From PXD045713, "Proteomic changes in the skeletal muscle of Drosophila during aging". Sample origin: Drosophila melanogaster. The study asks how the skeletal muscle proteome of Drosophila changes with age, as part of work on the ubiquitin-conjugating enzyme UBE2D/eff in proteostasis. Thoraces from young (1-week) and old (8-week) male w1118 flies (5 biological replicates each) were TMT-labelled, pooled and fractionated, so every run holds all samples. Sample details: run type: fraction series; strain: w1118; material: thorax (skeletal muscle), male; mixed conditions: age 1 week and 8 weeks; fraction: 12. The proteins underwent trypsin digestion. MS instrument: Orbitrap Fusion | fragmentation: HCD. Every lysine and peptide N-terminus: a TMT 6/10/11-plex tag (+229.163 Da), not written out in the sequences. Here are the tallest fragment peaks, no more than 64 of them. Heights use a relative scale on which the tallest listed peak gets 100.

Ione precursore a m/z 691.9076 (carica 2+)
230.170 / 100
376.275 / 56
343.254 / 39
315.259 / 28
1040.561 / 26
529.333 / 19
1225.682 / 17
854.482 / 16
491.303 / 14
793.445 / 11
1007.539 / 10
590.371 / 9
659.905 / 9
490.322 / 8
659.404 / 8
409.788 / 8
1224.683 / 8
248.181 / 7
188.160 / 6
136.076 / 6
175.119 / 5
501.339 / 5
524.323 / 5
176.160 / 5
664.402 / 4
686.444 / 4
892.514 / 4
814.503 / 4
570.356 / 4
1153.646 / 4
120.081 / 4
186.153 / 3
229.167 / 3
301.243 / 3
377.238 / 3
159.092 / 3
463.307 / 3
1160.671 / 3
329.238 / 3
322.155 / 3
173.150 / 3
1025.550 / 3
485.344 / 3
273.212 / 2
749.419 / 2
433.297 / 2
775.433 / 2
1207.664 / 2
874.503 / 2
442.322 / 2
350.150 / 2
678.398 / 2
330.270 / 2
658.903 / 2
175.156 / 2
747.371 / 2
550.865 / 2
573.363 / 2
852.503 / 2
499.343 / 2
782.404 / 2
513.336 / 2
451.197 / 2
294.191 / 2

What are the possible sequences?
IWYTVDK
Conf.: 90%
Next best: none close

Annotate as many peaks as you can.
y1 376.275, y2 491.303, y3 590.371, y5 854.482, y6 1040.561, b1 343.254, b2 529.333, b4 793.445, b5 892.514, b6 1007.539, b4-H2O 775.433, b5-H2O 874.503, a1 315.259, a2 501.339, a3 664.402, internal WY-CO 322.155, internal WY 350.150, internal WYT 451.197, imm(Y) 136.076, imm(W) 159.092, intact tag 230.170

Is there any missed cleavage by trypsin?
Zero missed sites.